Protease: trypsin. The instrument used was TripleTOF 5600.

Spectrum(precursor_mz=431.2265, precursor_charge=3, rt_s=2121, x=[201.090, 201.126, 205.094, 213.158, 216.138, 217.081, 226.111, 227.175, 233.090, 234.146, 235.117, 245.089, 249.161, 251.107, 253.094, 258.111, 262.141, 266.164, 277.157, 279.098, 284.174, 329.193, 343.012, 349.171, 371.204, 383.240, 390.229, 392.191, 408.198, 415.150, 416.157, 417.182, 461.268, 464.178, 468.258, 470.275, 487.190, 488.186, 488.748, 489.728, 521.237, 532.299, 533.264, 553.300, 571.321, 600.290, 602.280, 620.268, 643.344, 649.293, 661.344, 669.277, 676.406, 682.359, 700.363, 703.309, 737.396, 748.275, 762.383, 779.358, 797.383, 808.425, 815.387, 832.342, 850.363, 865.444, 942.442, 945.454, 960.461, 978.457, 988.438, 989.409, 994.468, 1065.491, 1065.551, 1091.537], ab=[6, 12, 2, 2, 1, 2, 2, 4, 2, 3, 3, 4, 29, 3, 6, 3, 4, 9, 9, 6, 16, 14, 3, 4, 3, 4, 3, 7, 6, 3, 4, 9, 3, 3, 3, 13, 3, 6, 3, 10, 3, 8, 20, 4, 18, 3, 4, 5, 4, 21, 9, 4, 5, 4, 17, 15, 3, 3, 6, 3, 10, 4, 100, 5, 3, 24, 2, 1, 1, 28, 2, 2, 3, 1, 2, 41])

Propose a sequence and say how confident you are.
#1 SILYDETSVHK (very likely, 90%)

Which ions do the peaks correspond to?
284.17 y2, 383.24 y3, 470.28 y4, 571.32 y5, 700.36 y6, 815.39 y7, 408.20 y7++, 978.46 y8, 489.73 y8++, 1091.54 y9, 201.13 b2, 553.30 y5-H2O, 277.16 y5-H2O++, 682.36 y6-H2O, 797.38 y7-H2O, 960.46 y8-H2O, 227.18 IL internal, 279.10 YD internal

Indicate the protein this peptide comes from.
Proteasome subunit alpha type (LOC110488063, A0A8C7NQS8), residues 74 to 84 (not unique: other genes encoding it, 4).

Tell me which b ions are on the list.
b2.